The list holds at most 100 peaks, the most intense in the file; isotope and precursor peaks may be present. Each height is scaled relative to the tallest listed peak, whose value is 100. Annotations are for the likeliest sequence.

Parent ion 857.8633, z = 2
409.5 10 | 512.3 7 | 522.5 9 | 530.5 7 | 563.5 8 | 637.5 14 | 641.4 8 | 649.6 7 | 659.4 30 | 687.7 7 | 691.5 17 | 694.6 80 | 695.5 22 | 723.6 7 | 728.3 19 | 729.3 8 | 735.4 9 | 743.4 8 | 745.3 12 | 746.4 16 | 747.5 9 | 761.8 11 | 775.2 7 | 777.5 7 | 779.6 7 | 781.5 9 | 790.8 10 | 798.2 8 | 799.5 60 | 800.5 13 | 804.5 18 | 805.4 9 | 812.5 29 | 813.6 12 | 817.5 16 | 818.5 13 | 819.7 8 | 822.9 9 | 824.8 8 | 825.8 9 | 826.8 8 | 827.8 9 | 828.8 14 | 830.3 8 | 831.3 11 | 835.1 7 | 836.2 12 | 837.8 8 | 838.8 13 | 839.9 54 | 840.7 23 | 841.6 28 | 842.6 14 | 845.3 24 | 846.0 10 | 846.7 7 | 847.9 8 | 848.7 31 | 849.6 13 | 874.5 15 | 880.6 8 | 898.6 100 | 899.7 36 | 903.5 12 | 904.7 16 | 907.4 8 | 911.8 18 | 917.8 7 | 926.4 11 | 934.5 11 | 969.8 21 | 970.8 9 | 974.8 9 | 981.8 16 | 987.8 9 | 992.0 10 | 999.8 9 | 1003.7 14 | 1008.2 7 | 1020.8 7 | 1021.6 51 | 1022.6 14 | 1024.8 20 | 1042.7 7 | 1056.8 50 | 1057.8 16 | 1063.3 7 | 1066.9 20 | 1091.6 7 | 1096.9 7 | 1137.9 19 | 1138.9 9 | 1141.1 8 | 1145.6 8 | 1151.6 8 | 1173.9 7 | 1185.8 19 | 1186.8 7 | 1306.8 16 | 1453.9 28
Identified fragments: [(409.5, "y3 +FSR"), (522.5, "y4 +L"), (637.5, "y5 +D"), (694.6, "y6 +G"), (841.6, "y7 +F"), (898.6, "y8 +G"), (969.8, "y9 +A"), (1056.8, "y10 +S"), (1185.8, "y11 +E"), (530.5, "b5"), (659.4, "b6 +E"), (746.4, "b7 +S"), (817.5, "b8 +A"), (874.5, "b9 +G"), (1021.6, "b10 +F"), (1306.8, "b13 +GDL"), (1453.9, "b14 +F"), (880.6, "y8-H2O"), (512.3, "b5-H2O"), (641.4, "b6-H2O"), (799.5, "b8-H2O"), (848.7, "p-H2O 2+"), (695.5, "y6 isotope"), (747.5, "b7 isotope"), (800.5, "b8-H2O isotope"), (842.6, "y7 isotope"), (899.7, "y8 isotope"), (970.8, "y9 isotope"), (1022.6, "b10 isotope"), (1057.8, "y10 isotope"), (1186.8, "y11 isotope")]
Suggested sequence: (pyro)-QDSSEESAGFGDLFSR [99%]
PTMs: cyclisation to pyroglutamate on the N-terminus
Molecular formula: C72H103N19O30
Precursor error: +0.1 ppm
Share of listed intensity explained: 49%
Bonds covered: 10 of 15
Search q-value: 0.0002
Neutral mass: 1713.712 Da

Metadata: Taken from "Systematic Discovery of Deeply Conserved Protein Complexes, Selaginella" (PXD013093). Sample from Selaginella moellendorffii. Sample details: run type: fraction series; material: green tissue; extract: native protein extract, size exclusion chromatography; fraction: SEC fraction 04. The peptides result from digestion with trypsin. Spectra were acquired on Orbitrap Fusion Lumos. Low-resolution MS/MS; allow 0.5 m/z on fragment masses.